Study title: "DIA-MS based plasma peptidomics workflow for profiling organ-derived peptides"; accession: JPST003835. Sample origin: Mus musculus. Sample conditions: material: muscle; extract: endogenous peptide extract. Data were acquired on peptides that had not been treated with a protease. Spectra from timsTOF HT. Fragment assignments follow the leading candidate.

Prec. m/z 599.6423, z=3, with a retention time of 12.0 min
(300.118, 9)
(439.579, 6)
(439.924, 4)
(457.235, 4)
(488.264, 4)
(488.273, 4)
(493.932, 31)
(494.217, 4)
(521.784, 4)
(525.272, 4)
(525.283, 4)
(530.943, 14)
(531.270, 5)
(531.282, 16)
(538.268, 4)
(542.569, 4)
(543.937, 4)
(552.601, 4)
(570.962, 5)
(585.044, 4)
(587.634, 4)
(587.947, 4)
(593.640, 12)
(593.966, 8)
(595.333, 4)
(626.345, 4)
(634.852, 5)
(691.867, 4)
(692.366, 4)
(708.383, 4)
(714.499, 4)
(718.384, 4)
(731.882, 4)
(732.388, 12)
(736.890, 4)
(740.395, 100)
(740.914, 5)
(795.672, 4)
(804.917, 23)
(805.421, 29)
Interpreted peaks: y7(2+) at 457.235 | y10(2+) +NLK at 634.852 | y11(2+) +N at 691.867 | y12(2+) +P at 740.395 | y12(3+) at 493.932 | y13(2+) +E at 804.917 | y12-NH3(2+) at 731.882 | b3-H2O at 300.118 | p-H2O(3+) at 593.640 | p-NH3(3+) at 593.966 | y11(2+) 13C at 692.366 | y13(2+) 13C at 805.421
Interpretation: STEPNNLKARNSFRY
Chance of being right: 0.90
Alternatives: none
PTMs: none
Elemental formula: C77H121N25O25
Calculated mass: 1795.8965 Da
Protein: Large ribosomal subunit protein eL28 (Rpl28, P41105)
Location: 26-40
Measured neutral mass: 1795.905 Da
Order not fixed by the main ion series: S1-T2, N6-K8, A9-Y15